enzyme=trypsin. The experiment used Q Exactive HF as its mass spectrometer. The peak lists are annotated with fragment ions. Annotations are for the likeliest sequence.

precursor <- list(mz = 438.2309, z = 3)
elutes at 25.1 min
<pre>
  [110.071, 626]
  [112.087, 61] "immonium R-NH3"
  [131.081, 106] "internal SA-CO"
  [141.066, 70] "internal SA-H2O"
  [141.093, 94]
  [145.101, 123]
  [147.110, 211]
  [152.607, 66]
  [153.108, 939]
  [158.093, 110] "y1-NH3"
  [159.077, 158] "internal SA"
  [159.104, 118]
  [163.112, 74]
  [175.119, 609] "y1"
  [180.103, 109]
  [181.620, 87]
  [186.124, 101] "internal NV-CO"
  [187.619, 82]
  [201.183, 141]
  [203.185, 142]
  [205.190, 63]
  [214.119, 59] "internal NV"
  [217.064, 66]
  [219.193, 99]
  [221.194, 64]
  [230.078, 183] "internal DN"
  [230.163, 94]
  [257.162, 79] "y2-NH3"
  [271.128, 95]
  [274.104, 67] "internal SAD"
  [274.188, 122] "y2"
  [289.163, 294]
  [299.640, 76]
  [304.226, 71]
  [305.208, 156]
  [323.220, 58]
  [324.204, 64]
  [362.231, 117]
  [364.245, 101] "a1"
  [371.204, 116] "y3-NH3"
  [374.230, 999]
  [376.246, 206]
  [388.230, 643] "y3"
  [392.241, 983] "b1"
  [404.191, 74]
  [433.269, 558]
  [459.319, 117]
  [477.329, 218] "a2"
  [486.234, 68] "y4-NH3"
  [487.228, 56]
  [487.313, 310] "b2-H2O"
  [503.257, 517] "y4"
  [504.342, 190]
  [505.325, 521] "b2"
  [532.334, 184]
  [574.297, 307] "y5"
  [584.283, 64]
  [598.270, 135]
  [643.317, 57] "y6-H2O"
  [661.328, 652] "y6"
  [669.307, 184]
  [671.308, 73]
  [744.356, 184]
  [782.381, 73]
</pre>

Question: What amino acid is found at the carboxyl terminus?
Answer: R = arginine.

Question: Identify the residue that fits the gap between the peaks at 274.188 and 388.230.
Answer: Subtraction gives 114.042, which matches the residue mass of asparagine (N) (114.043).

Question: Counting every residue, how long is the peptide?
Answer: The peptide has 9 residues.

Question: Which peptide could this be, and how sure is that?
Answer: [iTRAQ8plex]-SLM[Oxidation]SADNVR (0.99)

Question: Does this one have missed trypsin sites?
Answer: Missed sites: 0.

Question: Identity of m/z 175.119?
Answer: Ion y1 is the peak at m/z 175.119: the last residue (R), charge 1+.